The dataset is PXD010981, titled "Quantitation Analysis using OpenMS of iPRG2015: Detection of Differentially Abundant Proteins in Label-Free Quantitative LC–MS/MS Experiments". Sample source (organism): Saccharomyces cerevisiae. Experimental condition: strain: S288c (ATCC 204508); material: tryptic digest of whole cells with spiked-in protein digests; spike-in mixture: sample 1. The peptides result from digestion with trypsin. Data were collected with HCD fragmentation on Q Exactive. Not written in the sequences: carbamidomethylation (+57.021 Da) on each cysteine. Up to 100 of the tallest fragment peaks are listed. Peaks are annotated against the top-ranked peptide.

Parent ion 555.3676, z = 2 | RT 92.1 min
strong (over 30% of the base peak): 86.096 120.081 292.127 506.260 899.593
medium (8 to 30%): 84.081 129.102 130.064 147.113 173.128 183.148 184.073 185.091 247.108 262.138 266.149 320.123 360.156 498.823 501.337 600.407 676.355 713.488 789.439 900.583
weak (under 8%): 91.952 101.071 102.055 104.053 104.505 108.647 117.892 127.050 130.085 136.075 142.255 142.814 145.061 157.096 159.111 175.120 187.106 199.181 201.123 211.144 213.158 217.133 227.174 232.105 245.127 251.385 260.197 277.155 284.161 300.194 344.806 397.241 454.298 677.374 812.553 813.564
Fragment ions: 147.113 -> y1+, 260.197 -> y2+, 501.337 -> y4+, 600.407 -> y5+, 713.488 -> y6+, 812.553 -> y7+, 899.593 -> y8+, 498.823 -> y9++, 211.144 -> b2+, 397.241 -> b4+, 129.102 -> y1-H2O+, 130.085 -> y1-NH3+, 183.148 -> a2+, 266.149 -> int(PSV-H2O), 284.161 -> int(PSV), 454.298 -> int(LVLQ), 84.081 -> imm(K-NH3), 86.096 -> imm(L/I), 101.071 -> imm(Q)
Candidate: LPSVLVLQLK [99%]
Modifications: none; Chemical formula: C53H96N12O13; Calculated monoisotopic mass: 1108.7220 Da; Intensity explained: 43%; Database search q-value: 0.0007; Taxon: Saccharomyces cerevisiae; Observed mass: 1108.721 Da